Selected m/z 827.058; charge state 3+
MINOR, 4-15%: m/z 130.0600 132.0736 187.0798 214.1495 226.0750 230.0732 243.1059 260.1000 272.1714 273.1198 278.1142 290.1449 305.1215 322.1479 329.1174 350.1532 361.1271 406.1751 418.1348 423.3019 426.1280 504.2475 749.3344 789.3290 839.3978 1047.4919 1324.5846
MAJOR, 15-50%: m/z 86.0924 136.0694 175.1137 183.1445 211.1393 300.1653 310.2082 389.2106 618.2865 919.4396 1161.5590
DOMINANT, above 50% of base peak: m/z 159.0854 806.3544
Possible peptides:
#1 SNNGSSPLVLWYNQLGMNDVDR [0.99]
Modifications: none
Explained intensity: 59%
Cleavages seen: 11 of 21
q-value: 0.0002
Order taken from the database: S1-W11
Peak assignments: 175.1137 -> y1, 243.1059 -> internal NQ, 273.1198 -> y2-17, 278.1142 -> internal YN, 290.1449 -> y2, 310.2082 -> internal PLV, 350.1532 -> internal WY, 389.2106 -> y3, 406.1751 -> internal YNQ, 418.1348 -> internal GMND, 423.3019 -> internal PLVL, 504.2475 -> y4, 618.2865 -> y5, 749.3344 -> y6, 789.3290 -> y7-17, 806.3544 -> y7, 839.3978 -> b9-17, 919.4396 -> y8, 1047.4919 -> y9, 1161.5590 -> y10, 1324.5846 -> y11

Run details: The protease here was trypsin.